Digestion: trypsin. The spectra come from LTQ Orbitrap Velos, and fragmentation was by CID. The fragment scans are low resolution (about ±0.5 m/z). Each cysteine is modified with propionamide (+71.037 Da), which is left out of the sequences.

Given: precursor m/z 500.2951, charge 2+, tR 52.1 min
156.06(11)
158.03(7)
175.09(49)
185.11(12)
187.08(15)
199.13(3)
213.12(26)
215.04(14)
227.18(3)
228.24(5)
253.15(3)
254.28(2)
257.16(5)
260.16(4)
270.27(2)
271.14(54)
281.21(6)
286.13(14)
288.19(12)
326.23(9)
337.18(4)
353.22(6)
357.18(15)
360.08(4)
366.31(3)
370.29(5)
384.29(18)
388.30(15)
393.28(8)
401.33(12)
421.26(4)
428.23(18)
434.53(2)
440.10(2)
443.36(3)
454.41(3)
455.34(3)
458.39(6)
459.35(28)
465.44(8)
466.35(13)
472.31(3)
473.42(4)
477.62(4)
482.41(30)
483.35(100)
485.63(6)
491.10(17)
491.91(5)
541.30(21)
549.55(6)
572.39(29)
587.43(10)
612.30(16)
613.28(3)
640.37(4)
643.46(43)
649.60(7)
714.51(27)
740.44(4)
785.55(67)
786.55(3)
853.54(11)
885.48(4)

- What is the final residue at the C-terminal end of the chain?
  K, lysine.

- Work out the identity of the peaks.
  y2 +LK	260.16
y3 +Q	388.30
y4 +A	459.35
y5 +L	572.39
y6 +A	643.46
y7 +A	714.51
y8 +A	785.55
y8++	393.28
b2 +DV	215.04
b3 +A	286.13
b4 +A	357.18
b5 +A	428.23
b6 +L	541.30
b7 +A	612.30
b8 +Q	740.44
b9 +L	853.54
y3-H2O	370.29
a2	187.08
b7 iso1	613.28
y8 iso1	786.55

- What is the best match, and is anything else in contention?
  DVAAALAQLK
Probability: 99%
Competing matches: -